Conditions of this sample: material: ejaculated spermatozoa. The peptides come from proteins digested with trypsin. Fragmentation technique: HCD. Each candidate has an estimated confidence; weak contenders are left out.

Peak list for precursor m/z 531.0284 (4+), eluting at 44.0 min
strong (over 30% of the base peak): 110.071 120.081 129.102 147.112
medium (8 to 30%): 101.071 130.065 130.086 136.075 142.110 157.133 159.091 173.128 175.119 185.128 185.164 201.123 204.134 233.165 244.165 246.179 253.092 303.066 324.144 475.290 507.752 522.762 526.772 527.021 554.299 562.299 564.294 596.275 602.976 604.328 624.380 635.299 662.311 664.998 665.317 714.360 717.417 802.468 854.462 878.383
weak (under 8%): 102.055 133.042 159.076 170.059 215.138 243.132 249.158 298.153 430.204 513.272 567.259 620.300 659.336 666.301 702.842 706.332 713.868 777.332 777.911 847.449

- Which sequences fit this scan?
  KWHDKGELLC[+57.0215]HLETQVK
Est. probability: 0.99

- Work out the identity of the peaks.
    101.07 imm(Q)
  102.06 imm(E)
  110.07 imm(H)
  129.10 y1-H2O
  130.09 y1-NH3
  133.04 imm(C(cam))
  147.11 y1
  159.09 imm(W)
  246.18 y2
  298.15 b2-NH3
  475.29 y4
  507.75 y8(2+)
  526.77 precursor-NH3(4+)
  527.02 precursor-NH3(4+) 13C
  554.30 b9(2+)
  564.29 y9(2+)
  567.26 b4
  602.98 y15(3+)
  604.33 y5
  665.00 y16(3+)
  702.84 b11(2+)
  713.87 y12(2+)
  717.42 y6
  777.91 y13(2+)
  854.46 y7